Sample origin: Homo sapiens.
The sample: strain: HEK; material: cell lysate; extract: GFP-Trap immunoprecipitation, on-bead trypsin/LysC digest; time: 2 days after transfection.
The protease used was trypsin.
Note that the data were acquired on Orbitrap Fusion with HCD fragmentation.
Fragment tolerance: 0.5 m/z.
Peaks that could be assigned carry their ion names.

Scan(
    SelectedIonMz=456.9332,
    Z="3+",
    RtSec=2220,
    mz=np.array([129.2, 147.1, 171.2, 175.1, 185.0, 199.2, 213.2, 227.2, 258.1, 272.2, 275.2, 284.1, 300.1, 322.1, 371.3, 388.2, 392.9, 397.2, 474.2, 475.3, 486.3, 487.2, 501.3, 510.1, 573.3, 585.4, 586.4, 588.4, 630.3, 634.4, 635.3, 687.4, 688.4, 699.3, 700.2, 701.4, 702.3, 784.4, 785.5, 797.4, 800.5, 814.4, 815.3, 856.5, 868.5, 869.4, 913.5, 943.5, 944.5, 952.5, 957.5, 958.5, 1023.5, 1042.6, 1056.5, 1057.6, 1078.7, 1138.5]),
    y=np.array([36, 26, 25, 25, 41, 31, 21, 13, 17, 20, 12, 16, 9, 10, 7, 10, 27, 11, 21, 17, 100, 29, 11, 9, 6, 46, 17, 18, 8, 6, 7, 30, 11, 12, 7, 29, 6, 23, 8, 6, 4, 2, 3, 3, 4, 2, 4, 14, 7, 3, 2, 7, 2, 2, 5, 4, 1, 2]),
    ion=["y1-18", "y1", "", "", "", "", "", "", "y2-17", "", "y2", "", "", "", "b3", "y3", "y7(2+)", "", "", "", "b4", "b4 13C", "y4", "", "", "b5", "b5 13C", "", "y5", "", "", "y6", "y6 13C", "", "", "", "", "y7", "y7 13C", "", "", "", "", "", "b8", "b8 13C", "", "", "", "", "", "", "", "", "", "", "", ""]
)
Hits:
- LRTDVPGELLQK, 99%
Explained intensity: 49%
Backbone bonds with an ion: 9 of 11
Source protein: DNA repair protein XRCC3 (XRCC3, O43542)
Species: Homo sapiens
Order taken from the database: L1-T3